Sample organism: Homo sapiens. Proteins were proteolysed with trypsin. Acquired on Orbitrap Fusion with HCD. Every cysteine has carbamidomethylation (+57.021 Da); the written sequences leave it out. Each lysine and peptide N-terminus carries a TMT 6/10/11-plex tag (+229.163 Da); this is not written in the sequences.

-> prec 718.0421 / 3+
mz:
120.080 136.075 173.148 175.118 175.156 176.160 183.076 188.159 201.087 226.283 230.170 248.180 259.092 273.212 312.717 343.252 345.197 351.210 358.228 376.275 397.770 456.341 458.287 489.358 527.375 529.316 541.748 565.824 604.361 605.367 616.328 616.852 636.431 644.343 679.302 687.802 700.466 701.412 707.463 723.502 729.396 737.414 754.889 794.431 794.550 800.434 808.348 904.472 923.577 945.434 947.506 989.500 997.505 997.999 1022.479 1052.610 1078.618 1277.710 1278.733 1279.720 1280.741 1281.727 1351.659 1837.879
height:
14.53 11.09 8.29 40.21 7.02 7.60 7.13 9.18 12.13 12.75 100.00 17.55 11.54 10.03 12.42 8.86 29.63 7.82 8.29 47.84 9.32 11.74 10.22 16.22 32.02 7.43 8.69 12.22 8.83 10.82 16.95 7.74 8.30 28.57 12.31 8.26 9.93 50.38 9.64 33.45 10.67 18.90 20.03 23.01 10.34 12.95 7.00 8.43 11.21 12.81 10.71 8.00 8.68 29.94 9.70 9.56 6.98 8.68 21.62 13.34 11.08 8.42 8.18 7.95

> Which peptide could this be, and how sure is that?
DLADKETLENMMQR
Chance of being right: 99%

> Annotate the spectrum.
230.170 -> cleaved tag; 175.118 -> y1; 345.197 -> b1; 644.343 -> b4; 794.431 -> b10(2+); 754.889 -> y10(2+); 737.414 -> b9(2+); 679.302 -> y5; 565.824 -> b6(2+); 458.287 -> b2; 1022.479 -> y8; 904.472 -> y13(2+); 989.500 -> b13(2+); 529.316 -> b3; 808.348 -> y6